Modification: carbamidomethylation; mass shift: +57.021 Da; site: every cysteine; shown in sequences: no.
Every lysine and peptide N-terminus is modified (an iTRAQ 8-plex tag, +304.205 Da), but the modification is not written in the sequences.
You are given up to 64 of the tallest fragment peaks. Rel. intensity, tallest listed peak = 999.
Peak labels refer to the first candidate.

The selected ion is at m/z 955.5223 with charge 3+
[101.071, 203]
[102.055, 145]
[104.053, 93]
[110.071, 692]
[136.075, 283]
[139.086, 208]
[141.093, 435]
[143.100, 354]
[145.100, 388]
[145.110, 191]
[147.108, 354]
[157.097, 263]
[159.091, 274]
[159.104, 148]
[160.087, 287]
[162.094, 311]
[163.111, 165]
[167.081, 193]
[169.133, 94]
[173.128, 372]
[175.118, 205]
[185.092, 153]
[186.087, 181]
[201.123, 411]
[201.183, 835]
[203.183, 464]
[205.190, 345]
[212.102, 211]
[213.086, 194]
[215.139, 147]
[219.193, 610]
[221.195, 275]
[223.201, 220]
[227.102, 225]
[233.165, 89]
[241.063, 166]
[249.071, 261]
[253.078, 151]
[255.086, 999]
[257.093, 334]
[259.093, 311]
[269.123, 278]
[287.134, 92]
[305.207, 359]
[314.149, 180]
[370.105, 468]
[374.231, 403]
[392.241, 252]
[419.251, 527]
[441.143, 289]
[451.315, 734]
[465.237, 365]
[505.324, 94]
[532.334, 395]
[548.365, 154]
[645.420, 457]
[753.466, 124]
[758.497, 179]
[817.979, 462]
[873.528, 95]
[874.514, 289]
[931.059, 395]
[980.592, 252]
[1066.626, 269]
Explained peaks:
101.071: Imm-Q
102.055: Imm-E
249.071: y2
419.251: b1
532.334: b2
645.420: b3
753.466: b8 2+
758.497: b4
817.979: b9 2+
874.514: b10 2+
931.059: b11 2+
980.592: b12 2+
1066.626: b14 2+
Leading candidate: NIILEEGKEILVGDVGQTVDD
Chance of being right: 0.99
PTMs: only the fixed ones | Chemical formula: C111[13C]14H210N30[15N]2O43 | Calculated mass: 2863.5640 Da | Mass error: -6.6 ppm | Share of listed intensity explained: 20% | Cleavages seen: 11 of 20 | From protein: Cofilin-1 (CFL1, P23528) | Position in protein: 46-66 | Organism: Homo sapiens | Stretches of unproven order: E5-K8, G13-D14, V15-V19

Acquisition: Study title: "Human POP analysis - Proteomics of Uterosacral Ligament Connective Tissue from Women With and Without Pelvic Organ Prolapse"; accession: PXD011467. Taxon: Homo sapiens. Conditions of this sample: material: uterosacral ligament connective tissue. The proteins had been digested by trypsin. Spectra from Q Exactive.